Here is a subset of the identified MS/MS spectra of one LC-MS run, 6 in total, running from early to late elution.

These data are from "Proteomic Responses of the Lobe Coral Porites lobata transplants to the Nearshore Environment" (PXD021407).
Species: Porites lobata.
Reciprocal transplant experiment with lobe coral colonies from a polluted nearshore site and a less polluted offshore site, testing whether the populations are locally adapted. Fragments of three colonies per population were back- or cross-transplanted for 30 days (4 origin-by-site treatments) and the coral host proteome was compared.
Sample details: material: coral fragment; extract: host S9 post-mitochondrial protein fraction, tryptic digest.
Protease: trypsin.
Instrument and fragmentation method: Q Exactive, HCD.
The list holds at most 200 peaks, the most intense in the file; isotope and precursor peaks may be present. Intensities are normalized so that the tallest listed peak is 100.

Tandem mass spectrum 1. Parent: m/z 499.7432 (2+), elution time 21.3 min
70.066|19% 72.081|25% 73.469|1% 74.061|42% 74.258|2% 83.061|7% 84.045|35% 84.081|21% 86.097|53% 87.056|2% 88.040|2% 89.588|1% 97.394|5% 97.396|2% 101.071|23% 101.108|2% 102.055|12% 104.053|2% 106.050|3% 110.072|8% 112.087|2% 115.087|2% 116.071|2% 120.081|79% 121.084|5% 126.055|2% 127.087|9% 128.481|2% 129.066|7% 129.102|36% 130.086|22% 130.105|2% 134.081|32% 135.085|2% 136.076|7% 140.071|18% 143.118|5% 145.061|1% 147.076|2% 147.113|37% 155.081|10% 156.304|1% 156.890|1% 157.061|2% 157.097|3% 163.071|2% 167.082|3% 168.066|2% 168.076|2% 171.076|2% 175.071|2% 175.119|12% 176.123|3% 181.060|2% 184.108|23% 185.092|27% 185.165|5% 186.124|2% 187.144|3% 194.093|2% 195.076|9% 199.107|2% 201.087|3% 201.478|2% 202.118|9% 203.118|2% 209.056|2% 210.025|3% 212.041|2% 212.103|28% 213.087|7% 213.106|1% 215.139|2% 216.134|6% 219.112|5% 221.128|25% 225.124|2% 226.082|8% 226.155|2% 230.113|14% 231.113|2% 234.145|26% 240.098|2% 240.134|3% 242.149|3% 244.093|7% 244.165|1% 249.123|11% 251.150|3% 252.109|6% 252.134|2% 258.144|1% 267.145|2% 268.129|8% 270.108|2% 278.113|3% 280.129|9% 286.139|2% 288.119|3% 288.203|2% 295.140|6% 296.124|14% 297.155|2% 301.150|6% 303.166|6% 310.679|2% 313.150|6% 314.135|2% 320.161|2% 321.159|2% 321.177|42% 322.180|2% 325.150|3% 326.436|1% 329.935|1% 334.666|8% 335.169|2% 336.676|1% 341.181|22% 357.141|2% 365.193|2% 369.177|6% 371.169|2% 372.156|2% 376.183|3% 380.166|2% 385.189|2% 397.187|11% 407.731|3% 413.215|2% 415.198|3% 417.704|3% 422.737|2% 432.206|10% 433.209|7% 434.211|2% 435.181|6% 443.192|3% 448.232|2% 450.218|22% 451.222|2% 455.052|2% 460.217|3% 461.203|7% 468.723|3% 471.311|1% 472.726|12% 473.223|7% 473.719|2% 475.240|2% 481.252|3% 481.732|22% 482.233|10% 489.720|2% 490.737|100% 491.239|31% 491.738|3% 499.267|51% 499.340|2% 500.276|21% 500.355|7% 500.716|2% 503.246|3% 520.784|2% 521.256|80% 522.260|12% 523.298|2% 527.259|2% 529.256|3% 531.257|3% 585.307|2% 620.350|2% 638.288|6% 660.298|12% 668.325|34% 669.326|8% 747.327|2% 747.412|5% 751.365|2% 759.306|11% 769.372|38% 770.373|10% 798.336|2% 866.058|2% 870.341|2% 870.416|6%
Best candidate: QTTFAESSK, probability 99%
Annotated peaks:
m/z 74.061: Imm-T
m/z 84.045: Imm-E-H2O
m/z 84.081: Imm-K-NH3
m/z 101.071: a1
m/z 101.108: Imm-K
m/z 102.055: Imm-E
m/z 120.081: Imm-F
m/z 121.084: Imm-F M+1
m/z 129.102: y1-H2O
m/z 130.086: y1-NH3
m/z 130.105: y1-H2O M+1
m/z 147.076: int SS-CO
m/z 147.113: y1
m/z 157.061: int SS-H2O
m/z 175.071: int SS
m/z 201.087: int AE
m/z 202.118: a2
m/z 212.103: b2-H2O
m/z 213.087: b2-NH3
m/z 213.106: b2-H2O M+1
m/z 216.134: y2-H2O
m/z 219.112: int FA
m/z 221.128: int TF-CO
m/z 230.113: b2
m/z 231.113: int TF-H2O
m/z 234.145: y2
m/z 249.123: int TF
m/z 270.108: int AES-H2O
m/z 288.119: int AES
m/z 303.166: a3
m/z 313.150: b3-H2O
m/z 314.135: b3-NH3
m/z 320.161: int TFA
m/z 321.177: y3
m/z 322.180: y3 M+1
m/z 334.666: y6++
m/z 335.169: y6++ M+1
m/z 376.183: y7-H2O++
m/z 385.189: y7++
m/z 432.206: y4-H2O
m/z 450.218: y4
m/z 451.222: y4 M+1
m/z 460.217: b4-H2O
m/z 461.203: b4-NH3
m/z 490.737: prec-H2O++
m/z 491.239: prec-H2O++ M+1
m/z 491.738: prec-H2O++ M+2
m/z 503.246: y5-H2O
m/z 521.256: y5
m/z 522.260: y5 M+1
m/z 531.257: b5-H2O
m/z 660.298: b6-H2O
m/z 668.325: y6
m/z 669.326: y6 M+1
m/z 747.327: b7-H2O
m/z 751.365: y7-H2O
m/z 769.372: y7
m/z 770.373: y7 M+1
m/z 870.416: y8

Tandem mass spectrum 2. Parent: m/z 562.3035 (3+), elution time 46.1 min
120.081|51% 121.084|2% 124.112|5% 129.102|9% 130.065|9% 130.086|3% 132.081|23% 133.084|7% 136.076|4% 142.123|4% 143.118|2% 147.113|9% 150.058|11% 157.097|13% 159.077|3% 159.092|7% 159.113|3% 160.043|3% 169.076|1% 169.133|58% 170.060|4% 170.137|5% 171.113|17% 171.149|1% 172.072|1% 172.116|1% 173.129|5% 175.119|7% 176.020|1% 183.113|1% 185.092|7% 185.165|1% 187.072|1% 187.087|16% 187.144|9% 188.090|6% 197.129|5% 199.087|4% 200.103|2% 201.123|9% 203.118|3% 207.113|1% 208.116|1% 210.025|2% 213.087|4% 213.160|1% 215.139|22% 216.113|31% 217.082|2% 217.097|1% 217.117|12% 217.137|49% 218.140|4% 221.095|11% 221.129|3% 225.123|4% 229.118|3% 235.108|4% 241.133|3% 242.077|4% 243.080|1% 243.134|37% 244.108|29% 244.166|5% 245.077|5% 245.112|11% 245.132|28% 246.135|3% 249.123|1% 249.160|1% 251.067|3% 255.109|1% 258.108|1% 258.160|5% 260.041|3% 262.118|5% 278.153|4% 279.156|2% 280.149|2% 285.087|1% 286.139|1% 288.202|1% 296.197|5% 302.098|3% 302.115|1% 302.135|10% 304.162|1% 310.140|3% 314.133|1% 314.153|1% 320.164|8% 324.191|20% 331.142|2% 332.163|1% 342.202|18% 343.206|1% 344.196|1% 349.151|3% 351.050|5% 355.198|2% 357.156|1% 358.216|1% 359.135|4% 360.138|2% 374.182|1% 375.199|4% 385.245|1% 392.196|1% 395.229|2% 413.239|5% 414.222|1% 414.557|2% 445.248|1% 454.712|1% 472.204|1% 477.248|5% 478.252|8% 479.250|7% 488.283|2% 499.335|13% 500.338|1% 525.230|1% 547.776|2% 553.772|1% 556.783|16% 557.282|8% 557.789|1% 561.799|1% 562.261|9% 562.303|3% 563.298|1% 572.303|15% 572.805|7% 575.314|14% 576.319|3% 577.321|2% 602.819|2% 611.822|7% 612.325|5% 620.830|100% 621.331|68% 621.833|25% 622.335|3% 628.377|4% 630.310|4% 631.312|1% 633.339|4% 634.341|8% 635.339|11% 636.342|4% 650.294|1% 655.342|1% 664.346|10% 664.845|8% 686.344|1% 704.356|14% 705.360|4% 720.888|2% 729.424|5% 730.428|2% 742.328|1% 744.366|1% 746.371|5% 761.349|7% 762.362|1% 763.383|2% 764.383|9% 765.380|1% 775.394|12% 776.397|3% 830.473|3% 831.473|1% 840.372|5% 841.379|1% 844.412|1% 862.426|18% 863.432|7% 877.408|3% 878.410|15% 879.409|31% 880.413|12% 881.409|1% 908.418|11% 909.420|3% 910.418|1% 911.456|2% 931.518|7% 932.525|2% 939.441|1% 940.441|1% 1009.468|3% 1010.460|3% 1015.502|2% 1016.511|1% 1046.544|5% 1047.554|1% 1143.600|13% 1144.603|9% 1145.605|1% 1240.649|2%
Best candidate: LMLSPPDTTTEPVRK, probability 99%
Annotated peaks:
m/z 129.102: y1-H2O
m/z 130.086: y1-NH3
m/z 147.113: y1
m/z 217.137: a2
m/z 218.140: a2 M+1
m/z 245.132: b2
m/z 246.135: b2 M+1
m/z 310.140: int PPD
m/z 314.133: int PDT
m/z 314.153: int MLS-H2O
m/z 332.163: int MLS
m/z 358.216: b3
m/z 395.229: int LSPP
m/z 445.248: b4
m/z 499.335: y4
m/z 500.338: y4 M+1
m/z 562.303: prec+++
m/z 572.303: y10++
m/z 572.805: y10++ M+1
m/z 611.822: y11-H2O++
m/z 612.325: y11-H2O++ M+1
m/z 620.830: y11++
m/z 621.331: y11++ M+1
m/z 621.833: y11++ M+2
m/z 622.335: y11++ M+3
m/z 628.377: y5
m/z 655.342: y12-H2O++
m/z 664.346: y12++
m/z 664.845: y12++ M+1
m/z 720.888: y13++
m/z 729.424: y6
m/z 730.428: y6 M+1
m/z 830.473: y7
m/z 831.473: y7 M+1
m/z 931.518: y8
m/z 932.525: y8 M+1
m/z 1046.544: y9
m/z 1047.554: y9 M+1
m/z 1143.600: y10
m/z 1144.603: y10 M+1
m/z 1145.605: y10 M+2
m/z 1240.649: y11

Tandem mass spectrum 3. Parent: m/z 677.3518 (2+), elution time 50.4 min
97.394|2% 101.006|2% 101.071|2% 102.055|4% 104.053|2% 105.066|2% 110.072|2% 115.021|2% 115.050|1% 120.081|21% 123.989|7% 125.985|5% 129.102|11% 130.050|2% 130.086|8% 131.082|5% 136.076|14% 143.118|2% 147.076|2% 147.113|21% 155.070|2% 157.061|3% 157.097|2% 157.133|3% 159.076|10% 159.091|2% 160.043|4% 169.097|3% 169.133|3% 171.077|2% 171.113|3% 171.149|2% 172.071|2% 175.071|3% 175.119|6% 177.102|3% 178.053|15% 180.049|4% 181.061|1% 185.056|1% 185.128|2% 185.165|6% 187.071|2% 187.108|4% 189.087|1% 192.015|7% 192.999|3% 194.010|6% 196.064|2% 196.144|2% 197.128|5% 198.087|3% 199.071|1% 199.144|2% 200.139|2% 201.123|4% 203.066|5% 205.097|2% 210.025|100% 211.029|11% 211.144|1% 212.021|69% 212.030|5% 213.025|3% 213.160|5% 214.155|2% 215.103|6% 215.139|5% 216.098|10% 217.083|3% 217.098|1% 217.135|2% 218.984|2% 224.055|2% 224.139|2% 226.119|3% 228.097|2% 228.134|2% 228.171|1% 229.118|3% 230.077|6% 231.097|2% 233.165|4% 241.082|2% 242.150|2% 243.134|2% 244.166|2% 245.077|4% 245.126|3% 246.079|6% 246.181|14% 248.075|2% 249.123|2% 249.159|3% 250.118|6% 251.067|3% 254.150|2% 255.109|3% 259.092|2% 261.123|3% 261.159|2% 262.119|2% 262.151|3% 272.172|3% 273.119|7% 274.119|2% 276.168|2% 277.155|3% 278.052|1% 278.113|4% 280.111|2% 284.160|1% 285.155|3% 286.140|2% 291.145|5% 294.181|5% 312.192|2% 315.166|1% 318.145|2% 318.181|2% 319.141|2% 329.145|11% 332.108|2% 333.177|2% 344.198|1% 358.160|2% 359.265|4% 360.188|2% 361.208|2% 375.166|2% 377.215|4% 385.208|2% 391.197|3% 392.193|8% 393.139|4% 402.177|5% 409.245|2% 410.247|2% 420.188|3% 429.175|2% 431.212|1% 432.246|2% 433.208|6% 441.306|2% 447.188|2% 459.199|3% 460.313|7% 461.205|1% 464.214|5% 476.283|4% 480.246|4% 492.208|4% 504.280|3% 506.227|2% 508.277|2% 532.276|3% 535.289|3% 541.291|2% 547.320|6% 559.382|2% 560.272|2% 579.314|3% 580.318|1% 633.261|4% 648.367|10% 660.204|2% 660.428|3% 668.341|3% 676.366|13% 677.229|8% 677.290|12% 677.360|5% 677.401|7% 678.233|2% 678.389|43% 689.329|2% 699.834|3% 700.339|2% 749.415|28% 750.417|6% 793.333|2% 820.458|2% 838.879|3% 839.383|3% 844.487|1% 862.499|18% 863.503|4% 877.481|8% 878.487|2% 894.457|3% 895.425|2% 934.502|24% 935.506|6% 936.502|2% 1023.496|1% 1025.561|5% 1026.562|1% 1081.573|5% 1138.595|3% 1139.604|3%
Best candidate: VDNYLTTAVTTR, probability 99%
Annotated peaks:
m/z 136.076: Imm-Y
m/z 175.119: y1
m/z 187.108: a2
m/z 215.103: b2
m/z 276.168: y2
m/z 329.145: b3
m/z 360.188: y3-NH3
m/z 377.215: y3
m/z 464.214: a4
m/z 476.283: y4
m/z 492.208: b4
m/z 504.280: y9-H2O++
m/z 547.320: y5
m/z 648.367: y6
m/z 749.415: y7
m/z 750.417: y7 M+1
m/z 844.487: y8-H2O
m/z 862.499: y8
m/z 863.503: y8 M+1
m/z 1025.561: y9
m/z 1026.562: y9 M+1
m/z 1139.604: y10

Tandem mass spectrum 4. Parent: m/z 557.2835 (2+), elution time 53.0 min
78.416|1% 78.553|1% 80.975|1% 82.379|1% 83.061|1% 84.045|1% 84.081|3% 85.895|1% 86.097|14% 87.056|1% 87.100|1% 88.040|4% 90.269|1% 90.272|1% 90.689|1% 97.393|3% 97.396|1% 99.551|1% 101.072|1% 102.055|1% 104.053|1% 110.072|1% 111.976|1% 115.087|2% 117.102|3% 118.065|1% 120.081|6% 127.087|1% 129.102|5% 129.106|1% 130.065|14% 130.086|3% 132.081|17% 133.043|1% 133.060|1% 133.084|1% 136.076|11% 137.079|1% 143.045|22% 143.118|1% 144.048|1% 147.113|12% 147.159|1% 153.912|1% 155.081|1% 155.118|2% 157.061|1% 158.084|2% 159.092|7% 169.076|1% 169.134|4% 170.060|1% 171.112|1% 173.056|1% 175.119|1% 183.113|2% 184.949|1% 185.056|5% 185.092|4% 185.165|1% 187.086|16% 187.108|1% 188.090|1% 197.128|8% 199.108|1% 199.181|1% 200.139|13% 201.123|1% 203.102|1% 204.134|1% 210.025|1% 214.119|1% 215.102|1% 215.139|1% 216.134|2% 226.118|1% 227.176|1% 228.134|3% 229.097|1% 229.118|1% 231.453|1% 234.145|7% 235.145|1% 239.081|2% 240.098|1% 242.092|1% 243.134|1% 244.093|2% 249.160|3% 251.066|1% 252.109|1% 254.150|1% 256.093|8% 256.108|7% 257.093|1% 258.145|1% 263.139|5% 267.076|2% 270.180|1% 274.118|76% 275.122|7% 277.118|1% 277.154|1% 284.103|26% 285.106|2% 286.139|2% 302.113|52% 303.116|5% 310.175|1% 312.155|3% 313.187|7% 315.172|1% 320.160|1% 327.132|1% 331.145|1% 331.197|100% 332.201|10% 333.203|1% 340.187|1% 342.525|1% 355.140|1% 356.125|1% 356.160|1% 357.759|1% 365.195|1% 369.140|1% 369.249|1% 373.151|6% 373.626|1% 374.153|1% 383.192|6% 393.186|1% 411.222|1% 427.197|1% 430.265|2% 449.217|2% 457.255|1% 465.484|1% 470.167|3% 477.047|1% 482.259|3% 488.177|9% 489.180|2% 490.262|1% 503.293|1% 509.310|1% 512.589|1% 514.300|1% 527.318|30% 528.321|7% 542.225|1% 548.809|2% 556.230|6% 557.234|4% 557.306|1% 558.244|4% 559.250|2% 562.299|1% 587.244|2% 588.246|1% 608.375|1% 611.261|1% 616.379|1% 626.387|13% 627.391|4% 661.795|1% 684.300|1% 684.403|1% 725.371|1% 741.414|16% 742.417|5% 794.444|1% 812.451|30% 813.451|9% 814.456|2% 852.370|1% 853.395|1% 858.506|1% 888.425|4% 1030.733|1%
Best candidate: DWADVPVPSK, probability 99%
Annotated peaks:
m/z 84.081: Imm-K-NH3
m/z 88.040: a1
m/z 129.102: y1-H2O
m/z 130.086: y1-NH3
m/z 147.113: y1
m/z 159.092: Imm-W
m/z 169.134: int VP-CO
m/z 185.092: int PS
m/z 187.108: int DV-CO
m/z 197.128: int VP
m/z 215.102: int DV
m/z 216.134: y2-H2O
m/z 234.145: y2
m/z 274.118: a2
m/z 275.122: a2 M+1
m/z 284.103: b2-H2O
m/z 285.106: b2-H2O M+1
m/z 286.139: int ADV
m/z 302.113: b2
m/z 303.116: b2 M+1
m/z 312.155: int DVP
m/z 313.187: y3-H2O
m/z 331.197: y3
m/z 332.201: y3 M+1
m/z 333.203: y3 M+2
m/z 355.140: b3-H2O
m/z 373.151: b3
m/z 374.153: b3 M+1
m/z 383.192: int ADVP
m/z 411.222: int DVPV
m/z 430.265: y4
m/z 470.167: b4-H2O
m/z 488.177: b4
m/z 489.180: b4 M+1
m/z 509.310: y5-H2O
m/z 527.318: y5
m/z 528.321: y5 M+1
m/z 559.250: a5
m/z 587.244: b5
m/z 588.246: b5 M+1
m/z 608.375: y6-H2O
m/z 626.387: y6
m/z 627.391: y6 M+1
m/z 684.300: b6
m/z 741.414: y7
m/z 742.417: y7 M+1
m/z 794.444: y8-H2O
m/z 812.451: y8
m/z 813.451: y8 M+1
m/z 814.456: y8 M+2

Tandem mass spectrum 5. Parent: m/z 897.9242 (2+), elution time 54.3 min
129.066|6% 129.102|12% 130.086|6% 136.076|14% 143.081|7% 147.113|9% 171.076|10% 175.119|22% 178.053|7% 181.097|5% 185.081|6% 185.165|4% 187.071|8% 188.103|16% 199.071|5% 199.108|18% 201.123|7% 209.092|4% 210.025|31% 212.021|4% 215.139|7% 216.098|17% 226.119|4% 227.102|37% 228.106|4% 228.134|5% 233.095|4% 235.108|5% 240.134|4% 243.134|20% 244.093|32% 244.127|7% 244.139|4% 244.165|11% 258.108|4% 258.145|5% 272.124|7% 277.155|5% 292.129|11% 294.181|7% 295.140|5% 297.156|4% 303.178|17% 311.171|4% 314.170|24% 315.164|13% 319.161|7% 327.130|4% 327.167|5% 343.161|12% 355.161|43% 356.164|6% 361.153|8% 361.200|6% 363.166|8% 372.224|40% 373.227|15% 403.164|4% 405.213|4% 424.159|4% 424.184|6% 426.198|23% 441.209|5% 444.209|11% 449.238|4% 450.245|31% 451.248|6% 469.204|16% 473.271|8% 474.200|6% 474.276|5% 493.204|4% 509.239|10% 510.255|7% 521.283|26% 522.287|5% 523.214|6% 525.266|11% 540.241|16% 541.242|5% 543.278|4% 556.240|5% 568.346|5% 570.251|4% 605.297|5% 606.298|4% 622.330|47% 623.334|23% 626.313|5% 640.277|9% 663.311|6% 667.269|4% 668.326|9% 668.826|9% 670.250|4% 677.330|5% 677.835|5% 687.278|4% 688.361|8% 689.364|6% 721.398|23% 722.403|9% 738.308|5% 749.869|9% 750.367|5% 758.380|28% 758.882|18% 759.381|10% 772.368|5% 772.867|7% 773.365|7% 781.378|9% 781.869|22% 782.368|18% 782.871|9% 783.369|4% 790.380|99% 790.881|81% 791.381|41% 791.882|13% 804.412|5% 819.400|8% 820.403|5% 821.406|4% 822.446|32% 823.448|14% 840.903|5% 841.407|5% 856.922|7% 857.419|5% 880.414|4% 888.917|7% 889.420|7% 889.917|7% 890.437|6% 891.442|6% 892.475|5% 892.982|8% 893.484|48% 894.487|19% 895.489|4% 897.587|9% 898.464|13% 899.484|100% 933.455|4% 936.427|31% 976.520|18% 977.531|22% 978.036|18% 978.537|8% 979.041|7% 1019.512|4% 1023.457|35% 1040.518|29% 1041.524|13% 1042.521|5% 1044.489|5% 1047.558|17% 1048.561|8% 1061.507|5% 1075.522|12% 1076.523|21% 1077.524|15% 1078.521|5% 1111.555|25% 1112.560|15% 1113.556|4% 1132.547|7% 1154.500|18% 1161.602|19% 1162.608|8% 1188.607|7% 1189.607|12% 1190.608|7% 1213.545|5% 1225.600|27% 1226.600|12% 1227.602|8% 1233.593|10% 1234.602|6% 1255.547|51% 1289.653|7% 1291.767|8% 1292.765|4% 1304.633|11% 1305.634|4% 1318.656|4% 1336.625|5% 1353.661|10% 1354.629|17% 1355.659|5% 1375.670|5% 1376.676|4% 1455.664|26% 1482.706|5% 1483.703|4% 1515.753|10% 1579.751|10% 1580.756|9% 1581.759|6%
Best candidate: NTPEQNAM[+15.9949]ATVTAFQR, probability 99%
Annotated peaks:
m/z 175.119: y1
m/z 188.103: a2
m/z 199.071: b2-NH3
m/z 216.098: b2
m/z 295.140: b3-H2O
m/z 303.178: y2
m/z 355.161: int PEQ
m/z 356.164: int PEQ M+1
m/z 424.184: b4-H2O
m/z 450.245: y3
m/z 451.248: y3 M+1
m/z 469.204: int PEQN
m/z 521.283: y4
m/z 522.287: y4 M+1
m/z 540.241: int PEQNA
m/z 541.242: int PEQNA M+1
m/z 570.251: b5
m/z 622.330: y5
m/z 623.334: y5 M+1
m/z 667.269: b6-NH3
m/z 668.326: y12-H2O++
m/z 668.826: y12-NH3++
m/z 677.330: y12++
m/z 677.835: y12++ M+1
m/z 687.278: int PEQNAM[+15.9949]
m/z 721.398: y6
m/z 722.403: y6 M+1
m/z 738.308: b7-NH3
m/z 758.380: y14-CH4SO++
m/z 758.882: y14-CH4SO++ M+1
m/z 759.381: y14-CH4SO++ M+2
m/z 781.378: y14-H2O++
m/z 781.869: y14-NH3++
m/z 782.368: y14-NH3++ M+1
m/z 782.871: y14-NH3++ M+2
m/z 783.369: y14-NH3++ M+3
m/z 790.380: y14++
m/z 790.881: y14++ M+1
m/z 791.381: y14++ M+2
m/z 791.882: y14++ M+3
m/z 822.446: y7
m/z 823.448: y7 M+1
m/z 840.903: y15++
m/z 841.407: y15++ M+1
m/z 888.917: prec-H2O++
m/z 889.420: prec-H2O++ M+1
m/z 889.917: prec-H2O++ M+2
m/z 893.484: y8
m/z 894.487: y8 M+1
m/z 895.489: y8 M+2
m/z 976.520: y9-CH4SO
m/z 977.531: y9-CH4SO M+1
m/z 978.537: y9-CH4SO M+2
m/z 1040.518: y9
m/z 1041.524: y9 M+1
m/z 1042.521: y9 M+2
m/z 1047.558: y10-CH4SO
m/z 1048.561: y10-CH4SO M+1
m/z 1111.555: y10
m/z 1112.560: y10 M+1
m/z 1113.556: y10 M+2
m/z 1161.602: y11-CH4SO
m/z 1162.608: y11-CH4SO M+1
m/z 1225.600: y11
m/z 1226.600: y11 M+1
m/z 1227.602: y11 M+2
m/z 1289.653: y12-CH4SO
m/z 1336.625: y12-NH3
m/z 1353.661: y12
m/z 1482.706: y13
m/z 1483.703: y13 M+1
m/z 1515.753: y14-CH4SO
m/z 1579.751: y14
m/z 1580.756: y14 M+1
m/z 1581.759: y14 M+2
Probable co-eluting peptide: IEAYQLGQAMSQTPGAK (2+, m/z 896.95): y1 147.113, b2 243.134, b3 314.170, y4 372.224, y5 473.271, b5 605.297, y7 688.361, y8 819.400, y9 890.437, y11 1075.522, y12 1188.607

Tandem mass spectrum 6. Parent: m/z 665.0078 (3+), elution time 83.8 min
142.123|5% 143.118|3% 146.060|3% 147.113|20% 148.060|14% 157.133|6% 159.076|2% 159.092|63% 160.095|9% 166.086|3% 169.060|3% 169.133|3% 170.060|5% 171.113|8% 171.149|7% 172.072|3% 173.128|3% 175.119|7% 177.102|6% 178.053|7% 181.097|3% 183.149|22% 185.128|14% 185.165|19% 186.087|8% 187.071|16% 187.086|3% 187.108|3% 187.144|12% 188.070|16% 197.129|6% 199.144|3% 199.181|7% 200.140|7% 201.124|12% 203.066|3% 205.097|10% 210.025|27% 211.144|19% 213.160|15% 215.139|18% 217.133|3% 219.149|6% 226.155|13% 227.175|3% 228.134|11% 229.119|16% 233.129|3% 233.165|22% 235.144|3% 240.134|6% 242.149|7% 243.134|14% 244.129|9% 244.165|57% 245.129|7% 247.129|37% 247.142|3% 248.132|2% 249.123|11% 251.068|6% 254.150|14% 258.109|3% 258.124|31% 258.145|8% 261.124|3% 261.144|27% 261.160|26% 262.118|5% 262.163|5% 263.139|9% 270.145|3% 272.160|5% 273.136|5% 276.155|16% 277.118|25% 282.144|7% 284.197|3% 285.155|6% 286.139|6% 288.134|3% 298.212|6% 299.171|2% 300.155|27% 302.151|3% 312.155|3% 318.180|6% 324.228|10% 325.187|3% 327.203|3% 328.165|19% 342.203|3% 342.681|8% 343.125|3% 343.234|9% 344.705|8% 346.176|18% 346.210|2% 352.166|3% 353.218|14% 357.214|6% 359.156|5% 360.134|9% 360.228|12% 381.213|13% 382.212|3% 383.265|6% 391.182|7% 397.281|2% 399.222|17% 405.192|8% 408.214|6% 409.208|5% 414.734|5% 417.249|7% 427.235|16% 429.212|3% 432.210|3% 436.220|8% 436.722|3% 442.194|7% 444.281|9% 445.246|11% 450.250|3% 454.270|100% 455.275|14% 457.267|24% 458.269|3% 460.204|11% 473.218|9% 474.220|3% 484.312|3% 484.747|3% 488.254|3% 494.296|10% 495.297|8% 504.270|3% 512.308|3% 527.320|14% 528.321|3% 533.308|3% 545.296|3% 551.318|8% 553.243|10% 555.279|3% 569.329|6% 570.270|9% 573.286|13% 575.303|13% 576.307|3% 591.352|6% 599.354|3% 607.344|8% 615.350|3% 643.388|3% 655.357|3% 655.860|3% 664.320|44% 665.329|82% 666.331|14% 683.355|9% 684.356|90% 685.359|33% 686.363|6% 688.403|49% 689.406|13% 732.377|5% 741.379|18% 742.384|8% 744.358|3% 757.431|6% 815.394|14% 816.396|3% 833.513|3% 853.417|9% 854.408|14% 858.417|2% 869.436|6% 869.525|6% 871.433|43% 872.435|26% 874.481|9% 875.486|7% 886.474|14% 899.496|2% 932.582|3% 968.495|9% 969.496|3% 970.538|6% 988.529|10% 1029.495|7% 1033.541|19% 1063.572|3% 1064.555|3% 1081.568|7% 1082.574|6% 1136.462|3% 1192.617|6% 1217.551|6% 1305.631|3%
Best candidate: ITDSGVVEGFNWPFTVPK, probability 99%
Annotated peaks:
m/z 147.113: y1
m/z 159.092: Imm-W
m/z 160.095: Imm-W M+1
m/z 187.144: a2
m/z 197.129: b2-H2O
m/z 215.139: b2
m/z 226.155: y2-H2O
m/z 244.165: y2
m/z 312.155: b3-H2O
m/z 343.234: y3
m/z 344.705: y6++
m/z 444.281: y4
m/z 545.296: a6
m/z 555.279: b6-H2O
m/z 573.286: b6
m/z 591.352: y5
m/z 688.403: y6
m/z 689.406: y6 M+1
m/z 858.417: b9
m/z 874.481: y7
m/z 875.486: y7 M+1
m/z 988.529: y8
m/z 1192.617: y10